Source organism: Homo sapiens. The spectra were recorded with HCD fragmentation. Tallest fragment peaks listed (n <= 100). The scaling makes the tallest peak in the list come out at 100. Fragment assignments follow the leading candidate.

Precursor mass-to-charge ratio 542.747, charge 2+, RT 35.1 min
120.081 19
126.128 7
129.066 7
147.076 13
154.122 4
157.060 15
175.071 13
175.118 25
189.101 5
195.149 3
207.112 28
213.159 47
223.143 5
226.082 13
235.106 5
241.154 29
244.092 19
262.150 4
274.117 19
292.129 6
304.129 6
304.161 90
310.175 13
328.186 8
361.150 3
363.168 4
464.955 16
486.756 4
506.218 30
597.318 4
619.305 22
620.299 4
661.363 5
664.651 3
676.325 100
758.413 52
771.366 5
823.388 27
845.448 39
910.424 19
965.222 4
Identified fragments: y1 +R (175.118) | y2 +E (304.161) | y4 +SD (506.218) | y5 +L (619.305) | y6 +G (676.325) | y7 +F (823.388) | y8 +S (910.424) | b2 +SS (175.071) | b2-H2O (157.060) | b3-H2O (244.092) | a2 (147.076) | internal SF-CO (207.112) | internal SF (235.106) | internal SFG-H2O (274.117) | internal SFG (292.129) | F immonium (120.081)
Proposed sequence: SSSFGLSDER (prob. 0.99)
Mods: none | Formula: C44H69N13O19 | Share of listed intensity explained: 60% | Bonds covered: 7 of 9 | Observed mass: 1083.479 Da